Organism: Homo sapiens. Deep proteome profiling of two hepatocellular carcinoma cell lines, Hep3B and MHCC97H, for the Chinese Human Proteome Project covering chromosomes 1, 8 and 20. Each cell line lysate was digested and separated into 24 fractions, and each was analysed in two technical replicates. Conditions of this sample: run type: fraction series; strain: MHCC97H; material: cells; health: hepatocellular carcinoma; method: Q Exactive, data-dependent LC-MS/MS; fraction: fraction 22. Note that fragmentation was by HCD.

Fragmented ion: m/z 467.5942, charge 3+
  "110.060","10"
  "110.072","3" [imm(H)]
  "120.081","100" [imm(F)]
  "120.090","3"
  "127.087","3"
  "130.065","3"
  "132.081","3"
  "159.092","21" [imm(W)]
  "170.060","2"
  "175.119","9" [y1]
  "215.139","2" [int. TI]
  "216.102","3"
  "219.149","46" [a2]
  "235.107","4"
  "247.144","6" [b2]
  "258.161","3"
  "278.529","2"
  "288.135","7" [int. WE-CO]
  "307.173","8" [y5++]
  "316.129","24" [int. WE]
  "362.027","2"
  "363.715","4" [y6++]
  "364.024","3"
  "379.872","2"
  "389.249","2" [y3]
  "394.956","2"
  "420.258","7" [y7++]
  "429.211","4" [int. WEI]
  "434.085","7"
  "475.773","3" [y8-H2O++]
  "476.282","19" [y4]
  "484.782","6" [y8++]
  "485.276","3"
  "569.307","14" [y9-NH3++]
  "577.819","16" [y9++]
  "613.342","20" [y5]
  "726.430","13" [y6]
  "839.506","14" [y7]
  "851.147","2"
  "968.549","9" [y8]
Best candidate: FVWEILHSTIR
ID confidence: 0.99
Modified residues: none | Chemical formula: C67H101N17O16 | Theoretical neutral mass: 1399.7612 Da | Precursor error: -0.3 ppm | Intensity explained: 86% | Bonds covered: 8 of 10 | Protein match: Nuclear cap-binding protein subunit 1 (NCBP1, Q09161) | Residues: 636-646 | Protein's organism: Homo sapiens | Measured neutral mass: 1399.761 Da